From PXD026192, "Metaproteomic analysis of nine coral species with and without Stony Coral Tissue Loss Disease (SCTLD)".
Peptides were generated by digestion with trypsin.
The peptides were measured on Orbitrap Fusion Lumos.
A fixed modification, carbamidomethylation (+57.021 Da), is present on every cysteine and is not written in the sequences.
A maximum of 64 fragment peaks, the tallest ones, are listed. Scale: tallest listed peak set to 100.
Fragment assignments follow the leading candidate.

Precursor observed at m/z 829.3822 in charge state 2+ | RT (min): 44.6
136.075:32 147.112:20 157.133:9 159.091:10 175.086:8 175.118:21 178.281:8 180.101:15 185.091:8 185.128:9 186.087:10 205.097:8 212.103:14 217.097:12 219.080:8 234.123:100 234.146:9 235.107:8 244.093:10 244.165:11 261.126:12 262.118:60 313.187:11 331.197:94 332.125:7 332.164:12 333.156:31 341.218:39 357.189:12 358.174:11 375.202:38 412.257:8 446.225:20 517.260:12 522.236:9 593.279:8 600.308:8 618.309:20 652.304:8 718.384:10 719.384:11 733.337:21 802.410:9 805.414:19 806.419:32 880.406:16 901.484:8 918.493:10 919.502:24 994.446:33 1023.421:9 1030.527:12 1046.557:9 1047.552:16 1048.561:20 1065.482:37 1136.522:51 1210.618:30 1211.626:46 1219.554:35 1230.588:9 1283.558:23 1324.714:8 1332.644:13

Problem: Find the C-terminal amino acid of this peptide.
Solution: Lysine (K).

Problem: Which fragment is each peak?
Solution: 147.112: y_1, 185.091: int. PS, 186.087: int. AN, 219.080: int. M[+15.9949]A, 234.123: a_2, 234.146: y_2, 261.126: int. IM[+15.9949], 262.118: b_2, 313.187: y_3-H2O, 331.197: y_3, 332.164: int. IM[+15.9949]A, 333.156: int. ANF, 357.189: b_3-H2O, 358.174: b_3-NH3, 375.202: b_3, 446.225: y_4, 517.260: y_5, 522.236: b_4, 593.279: b_5, 618.309: y_6, 733.337: y_7, 880.406: y_8, 994.446: y_9, 1023.421: b_9-NH3, 1065.482: y_10, 1136.522: y_11, 1219.554: y_12-CH4SO, 1283.558: y_12, 1332.644: y_13-CH4SO

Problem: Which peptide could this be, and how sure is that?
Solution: NFIM[+15.9949]AANFDTADPSK (0.99)

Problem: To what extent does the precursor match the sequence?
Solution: Theoretical m/z = 829.3800, thus error = +2.7 ppm.

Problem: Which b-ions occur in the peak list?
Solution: b2, b3, b4 and b5.

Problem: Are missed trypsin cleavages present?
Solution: Zero.

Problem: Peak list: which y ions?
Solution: y1, y2, y3, y4, y5, y6, y7, y8, y9, y10, y11 and y12.